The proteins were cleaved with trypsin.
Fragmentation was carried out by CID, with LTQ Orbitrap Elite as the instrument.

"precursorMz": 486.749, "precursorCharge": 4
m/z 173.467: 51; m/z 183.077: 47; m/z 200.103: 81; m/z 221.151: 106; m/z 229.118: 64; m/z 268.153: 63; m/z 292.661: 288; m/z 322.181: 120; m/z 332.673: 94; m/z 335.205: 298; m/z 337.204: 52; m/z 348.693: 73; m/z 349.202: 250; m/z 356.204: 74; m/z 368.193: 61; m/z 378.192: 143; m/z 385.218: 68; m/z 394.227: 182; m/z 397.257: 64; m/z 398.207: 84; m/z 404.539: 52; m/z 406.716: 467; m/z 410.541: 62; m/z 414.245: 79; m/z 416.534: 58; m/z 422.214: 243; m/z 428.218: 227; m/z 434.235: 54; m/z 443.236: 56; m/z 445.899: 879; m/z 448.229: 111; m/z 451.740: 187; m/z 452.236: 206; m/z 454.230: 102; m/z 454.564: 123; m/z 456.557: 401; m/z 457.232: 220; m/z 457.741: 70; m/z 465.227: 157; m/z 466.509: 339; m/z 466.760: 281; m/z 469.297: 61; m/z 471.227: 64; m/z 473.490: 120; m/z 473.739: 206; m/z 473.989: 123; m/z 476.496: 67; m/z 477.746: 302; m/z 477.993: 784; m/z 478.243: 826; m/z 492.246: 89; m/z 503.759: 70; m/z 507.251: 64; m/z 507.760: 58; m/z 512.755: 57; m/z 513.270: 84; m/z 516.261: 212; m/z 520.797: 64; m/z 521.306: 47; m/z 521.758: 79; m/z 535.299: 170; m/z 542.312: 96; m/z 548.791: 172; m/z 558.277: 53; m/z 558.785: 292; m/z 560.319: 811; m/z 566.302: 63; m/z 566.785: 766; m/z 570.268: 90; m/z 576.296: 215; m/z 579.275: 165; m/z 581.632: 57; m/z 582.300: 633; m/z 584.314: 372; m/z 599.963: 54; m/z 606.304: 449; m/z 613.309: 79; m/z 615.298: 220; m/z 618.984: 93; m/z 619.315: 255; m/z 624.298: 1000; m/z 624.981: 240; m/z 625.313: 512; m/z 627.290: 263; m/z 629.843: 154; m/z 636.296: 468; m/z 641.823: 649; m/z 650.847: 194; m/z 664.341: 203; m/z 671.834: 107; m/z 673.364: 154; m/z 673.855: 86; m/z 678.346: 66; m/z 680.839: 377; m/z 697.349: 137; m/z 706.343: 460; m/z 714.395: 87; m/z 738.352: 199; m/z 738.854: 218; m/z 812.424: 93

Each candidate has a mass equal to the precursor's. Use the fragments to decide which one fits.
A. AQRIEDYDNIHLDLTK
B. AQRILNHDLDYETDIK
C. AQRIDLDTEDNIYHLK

Answer: C
Count the b and y ions that match: 7 for A, 7 for B and 26 for C.

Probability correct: 99%
Identified fragments:
624.298 y10 2+
560.319 y4
566.785 y9 2+
582.300 y14 3+
625.313 y15 3+ isotope
636.296 b11 2+
406.716 b7 2+
680.839 y11 2+
584.314 b5
292.661 b5 2+
627.290 b11-H2O 2+
349.202 b6 2+
624.981 y15 3+
615.298 y10-H2O 2+
738.854 y12 2+ isotope
516.261 y8 2+
738.352 y12 2+
451.740 y7 2+
394.227 y6 2+
579.275 b10 2+
378.192 y9 3+
454.564 y11 3+ isotope
671.834 y11-H2O 2+
454.230 y11 3+
542.312 y4-H2O
812.424 b7
570.268 b10-H2O 2+
398.207 b7-NH3 2+
200.103 b2
521.758 b9 2+
356.204 b3
385.218 int RID
229.118 int ID
397.257 y3
507.251 y8-H2O 2+
566.302 b5-H2O
416.534 y10 3+
512.755 b9-H2O 2+
599.963 b15 3+
558.277 y9-NH3 2+
337.204 y5 2+
183.077 b2-NH3